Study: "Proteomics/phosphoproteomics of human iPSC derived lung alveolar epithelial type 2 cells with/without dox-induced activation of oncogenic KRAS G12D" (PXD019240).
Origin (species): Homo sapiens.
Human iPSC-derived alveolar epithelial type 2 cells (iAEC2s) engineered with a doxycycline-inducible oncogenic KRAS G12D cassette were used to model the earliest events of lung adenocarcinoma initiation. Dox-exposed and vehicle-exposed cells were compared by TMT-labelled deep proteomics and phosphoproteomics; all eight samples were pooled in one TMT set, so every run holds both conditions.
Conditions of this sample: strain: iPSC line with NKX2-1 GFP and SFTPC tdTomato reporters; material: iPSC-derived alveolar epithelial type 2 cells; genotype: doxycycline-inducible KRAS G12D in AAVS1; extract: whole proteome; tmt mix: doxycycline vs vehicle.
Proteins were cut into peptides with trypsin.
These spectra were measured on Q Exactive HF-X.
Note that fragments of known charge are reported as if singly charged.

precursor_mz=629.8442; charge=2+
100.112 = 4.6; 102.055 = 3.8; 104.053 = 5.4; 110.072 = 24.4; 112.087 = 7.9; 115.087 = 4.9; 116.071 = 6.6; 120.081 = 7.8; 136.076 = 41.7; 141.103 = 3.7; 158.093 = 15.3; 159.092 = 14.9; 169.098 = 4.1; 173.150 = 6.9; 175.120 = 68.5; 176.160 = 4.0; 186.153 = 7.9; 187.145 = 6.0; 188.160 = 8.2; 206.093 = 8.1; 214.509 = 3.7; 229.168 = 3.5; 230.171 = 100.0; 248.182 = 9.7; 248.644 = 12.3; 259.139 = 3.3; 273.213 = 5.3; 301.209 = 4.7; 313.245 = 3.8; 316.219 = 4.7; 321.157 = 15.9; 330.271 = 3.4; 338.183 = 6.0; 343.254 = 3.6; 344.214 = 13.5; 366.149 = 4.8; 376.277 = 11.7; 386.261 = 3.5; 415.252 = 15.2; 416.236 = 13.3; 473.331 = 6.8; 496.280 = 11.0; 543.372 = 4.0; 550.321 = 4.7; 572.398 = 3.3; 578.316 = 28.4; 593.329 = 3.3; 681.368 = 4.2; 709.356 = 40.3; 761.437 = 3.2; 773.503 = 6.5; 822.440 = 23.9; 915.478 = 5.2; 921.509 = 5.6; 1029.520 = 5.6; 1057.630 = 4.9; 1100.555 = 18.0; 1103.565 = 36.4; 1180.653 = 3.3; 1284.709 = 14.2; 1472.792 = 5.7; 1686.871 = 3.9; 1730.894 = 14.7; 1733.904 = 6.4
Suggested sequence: [+229.1629]-NAYMLVYR
P(correct): 99%
PTMs: a TMT 6/10/11-plex tag on the N-terminus
Chemical formula: C55[13C]4H92N13[15N]O14S
Calculated monoisotopic mass: 1257.6743 Da
Explained intensity: 54%
Protein: Ubiquitin carboxyl-terminal hydrolase 48 (USP48, Q86UV5)
Position in protein: 412-419
Observed mass: 1257.674 Da
Peak annotations: 175.120 is y1 | 338.183 is y2 | 915.478 is y7 | 344.214 is b1 | 415.252 is b2 | 578.316 is b3 | 709.356 is b4 | 822.440 is b5 | 921.509 is b6 | 158.093 is y1-NH3 | 321.157 is y2-NH3 | 316.219 is a1 | 550.321 is a3 | 366.149 is internal AYM | 104.053 is Imm-M | 112.087 is Imm-R-NH3 | 136.076 is Imm-Y | 230.171 is intact tag